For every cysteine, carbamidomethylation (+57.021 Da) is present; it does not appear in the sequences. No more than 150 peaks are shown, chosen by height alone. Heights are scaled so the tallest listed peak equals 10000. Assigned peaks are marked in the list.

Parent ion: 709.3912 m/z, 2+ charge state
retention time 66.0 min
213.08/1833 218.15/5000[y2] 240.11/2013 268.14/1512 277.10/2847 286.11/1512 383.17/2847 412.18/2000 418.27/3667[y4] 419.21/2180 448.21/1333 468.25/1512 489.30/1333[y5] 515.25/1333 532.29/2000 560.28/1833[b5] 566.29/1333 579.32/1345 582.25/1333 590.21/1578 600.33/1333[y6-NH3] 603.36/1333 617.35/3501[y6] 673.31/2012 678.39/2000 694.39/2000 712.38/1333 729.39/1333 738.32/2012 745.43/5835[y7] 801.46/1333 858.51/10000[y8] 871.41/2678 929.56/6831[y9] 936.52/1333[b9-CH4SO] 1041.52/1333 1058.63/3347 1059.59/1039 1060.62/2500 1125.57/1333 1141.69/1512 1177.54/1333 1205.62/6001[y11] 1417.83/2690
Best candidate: IVM[+15.9949]EAIQQATVAK (almost certain, 99%)
Modified residues: oxidation on M3 | Chemical formula: C61H108N16O20S | Calculated mass: 1416.7647 Da | Mass error: +2.3 ppm | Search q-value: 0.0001 | Protein match: Polyribonucleotide nucleotidyltransferase 1, mitochondrial (XELAEV_18028835mg, A0A974CQI2) | Position in protein: 577-589 | Organism: Xenopus laevis | Observed mass: 1416.768 Da | Residues the ladder does not order: I1-V2, M3-E4, T10-V11, A12-K13

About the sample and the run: The sample was taken from Xenopus laevis. Recorded for this sample: material: chromatin immunoprecipitate from sperm nuclei replicated in egg extract; extract: formaldehyde cross-linked chromatin immunoprecipitation, in-gel tryptic digest. Digested with trypsin. These spectra were measured on TripleTOF 4600.